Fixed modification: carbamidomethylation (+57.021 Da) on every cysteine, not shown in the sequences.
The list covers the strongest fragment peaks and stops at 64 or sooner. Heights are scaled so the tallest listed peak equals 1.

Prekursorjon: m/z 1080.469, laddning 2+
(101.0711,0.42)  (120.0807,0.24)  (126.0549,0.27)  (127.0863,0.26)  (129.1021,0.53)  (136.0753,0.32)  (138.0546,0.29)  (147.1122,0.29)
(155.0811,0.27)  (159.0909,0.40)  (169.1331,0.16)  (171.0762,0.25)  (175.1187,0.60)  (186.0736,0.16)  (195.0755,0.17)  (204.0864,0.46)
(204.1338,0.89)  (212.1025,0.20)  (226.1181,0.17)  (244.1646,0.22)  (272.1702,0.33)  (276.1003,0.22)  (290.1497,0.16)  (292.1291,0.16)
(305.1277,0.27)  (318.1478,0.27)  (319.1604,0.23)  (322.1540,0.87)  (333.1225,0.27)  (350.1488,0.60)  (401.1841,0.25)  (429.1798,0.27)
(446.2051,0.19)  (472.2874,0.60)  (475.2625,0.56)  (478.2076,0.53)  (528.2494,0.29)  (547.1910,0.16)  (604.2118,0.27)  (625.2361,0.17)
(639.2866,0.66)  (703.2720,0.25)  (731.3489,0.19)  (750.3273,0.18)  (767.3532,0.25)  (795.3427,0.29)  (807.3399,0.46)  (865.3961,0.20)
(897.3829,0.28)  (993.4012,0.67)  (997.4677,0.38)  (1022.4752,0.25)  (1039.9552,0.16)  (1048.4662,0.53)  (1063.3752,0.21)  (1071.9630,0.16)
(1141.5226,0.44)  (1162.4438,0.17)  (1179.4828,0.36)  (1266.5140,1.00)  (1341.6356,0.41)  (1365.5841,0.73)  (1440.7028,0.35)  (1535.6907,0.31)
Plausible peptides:
1) WYQM(ox)GIVSWGEGCDRDGK, probability 0.99
Modified residues: oxidation on M4 | Elemental formula: C93H134N26O30S2 | Calculated monoisotopic mass: 2158.9201 Da | Explained intensity: 55% | Cleavages seen: 12 of 17 | Observed mass: 2158.923 Da | Order not fixed by the main ion series: W1-Y2, G5-I6, G10-E11, G12-D14
Labelled peaks:
(101.0711,0.42) [immonium Q]  (120.0807,0.24) [unknown]  (126.0549,0.27) [unknown]  (127.0863,0.26) [unknown]  (129.1021,0.53) [y1-H2O]  (136.0753,0.32) [immonium Y]  (138.0546,0.29) [unknown]  (147.1122,0.29) [y1]
(155.0811,0.27) [unknown]  (159.0909,0.40) [immonium W]  (169.1331,0.16) [unknown]  (171.0762,0.25) [unknown]  (175.1187,0.60) [unknown]  (186.0736,0.16) [unknown]  (195.0755,0.17) [unknown]  (204.0864,0.46) [unknown]
(204.1338,0.89) [y2]  (212.1025,0.20) [unknown]  (226.1181,0.17) [unknown]  (244.1646,0.22) [unknown]  (272.1702,0.33) [unknown]  (276.1003,0.22) [internal QM(ox)]  (290.1497,0.16) [unknown]  (292.1291,0.16) [internal YQ]
(305.1277,0.27) [unknown]  (318.1478,0.27) [internal M(ox)GI]  (319.1604,0.23) [y3]  (322.1540,0.87) [a2]  (333.1225,0.27) [internal QM(ox)G]  (350.1488,0.60) [b2]  (401.1841,0.25) [unknown]  (429.1798,0.27) [unknown]
(446.2051,0.19) [internal QM(ox)GI]  (472.2874,0.60) [unknown]  (475.2625,0.56) [y4]  (478.2076,0.53) [b3]  (528.2494,0.29) [unknown]  (547.1910,0.16) [internal CDRD]  (604.2118,0.27) [unknown]  (625.2361,0.17) [b4]
(639.2866,0.66) [unknown]  (703.2720,0.25) [unknown]  (731.3489,0.19) [b6-CH4SO]  (750.3273,0.18) [unknown]  (767.3532,0.25) [a6]  (795.3427,0.29) [b6]  (807.3399,0.46) [y7]  (865.3961,0.20) [unknown]
(897.3829,0.28) [y16-NH3 2+]  (993.4012,0.67) [y9]  (997.4677,0.38) [unknown]  (1022.4752,0.25) [unknown]  (1039.9552,0.16) [unknown]  (1048.4662,0.53) [precursor-CH4SO 2+]  (1063.3752,0.21) [unknown]  (1071.9630,0.16) [unknown]
(1141.5226,0.44) [unknown]  (1162.4438,0.17) [unknown]  (1179.4828,0.36) [y10]  (1266.5140,1.00) [y11]  (1341.6356,0.41) [unknown]  (1365.5841,0.73) [y12]  (1440.7028,0.35) [unknown]  (1535.6907,0.31) [y14]

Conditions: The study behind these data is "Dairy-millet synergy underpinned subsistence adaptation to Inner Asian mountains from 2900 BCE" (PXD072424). The biological source of the sample is Homo sapiens. Sample details: material: dental calculus; extract: EDTA demineralization, FASP tryptic digest. enzyme=trypsin. Spectra were acquired on Q Exactive HF.